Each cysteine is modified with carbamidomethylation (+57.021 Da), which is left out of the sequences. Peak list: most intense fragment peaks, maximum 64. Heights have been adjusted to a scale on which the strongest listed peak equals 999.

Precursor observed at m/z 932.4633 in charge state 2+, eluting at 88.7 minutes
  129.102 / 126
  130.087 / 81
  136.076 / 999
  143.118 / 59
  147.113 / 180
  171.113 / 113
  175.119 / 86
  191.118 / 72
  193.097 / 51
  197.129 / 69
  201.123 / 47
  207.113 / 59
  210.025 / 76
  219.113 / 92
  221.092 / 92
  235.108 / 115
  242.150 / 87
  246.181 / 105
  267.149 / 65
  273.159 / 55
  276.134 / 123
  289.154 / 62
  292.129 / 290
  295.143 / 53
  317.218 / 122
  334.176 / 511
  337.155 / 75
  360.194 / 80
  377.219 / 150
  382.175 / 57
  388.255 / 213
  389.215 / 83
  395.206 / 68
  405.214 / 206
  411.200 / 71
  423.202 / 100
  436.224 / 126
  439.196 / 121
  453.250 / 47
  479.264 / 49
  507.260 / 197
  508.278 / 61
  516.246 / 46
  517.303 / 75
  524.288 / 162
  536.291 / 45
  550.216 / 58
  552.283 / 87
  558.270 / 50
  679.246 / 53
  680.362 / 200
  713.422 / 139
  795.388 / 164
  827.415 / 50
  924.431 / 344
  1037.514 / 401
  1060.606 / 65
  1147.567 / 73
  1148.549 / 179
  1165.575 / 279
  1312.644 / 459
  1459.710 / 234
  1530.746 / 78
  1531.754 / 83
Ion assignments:
147.11 y1
246.18 y2
317.22 y3
388.26 y4
517.30 y5
680.36 y6
795.39 y7
924.43 y8
1037.51 y9
1165.58 y10
1312.64 y11
1459.71 y12
1530.75 y13
171.11 b2
334.18 b3
405.21 b4
552.28 b5
827.42 b7
129.10 y1-H2O
130.09 y1-NH3
1147.57 y10-H2O
1148.55 y10-NH3
143.12 a2
377.22 a4
524.29 a5
191.12 int(AF-CO)
193.10 int(GY-CO)
207.11 int(YA-CO)
219.11 int(AF)
221.09 int(GY)
235.11 int(YA)
242.15 int(QL)
267.15 int(FF-CO)
276.13 int(FQ)
292.13 int(GYA)
295.14 int(FF)
382.18 int(YAF)
389.22 int(FQL)
423.20 int(FFQ)
439.20 int(GYAF)
536.29 int(FFQL)
136.08 imm. Y
1531.75 y13+i
Rank 1: LGYAFFQLEDYEAAVK
Certainty: 0.99
Alternative assignments: none found
PTMs: none
Calculated monoisotopic mass: 1862.9091 Da
Matched intensity: 82%
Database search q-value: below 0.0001
From protein: Uncharacterized protein (Esi_0177_0024, D7FN86)
Residues: 252-267
Taxon: Ectocarpus siliculosus
Measured neutral mass: 1862.912 Da
Order not fixed by the main ion series: L1-G2

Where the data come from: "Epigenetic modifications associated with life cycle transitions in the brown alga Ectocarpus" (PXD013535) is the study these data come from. Source species: Ectocarpus siliculosus. The sample: strain: Ec32; material: histones from isolated nuclei; extract: acid-extracted histones, SDS-PAGE gel band, protease digest. Proteolysis: trypsin. MS instrument: Q Exactive HF-X | fragmentation: HCD.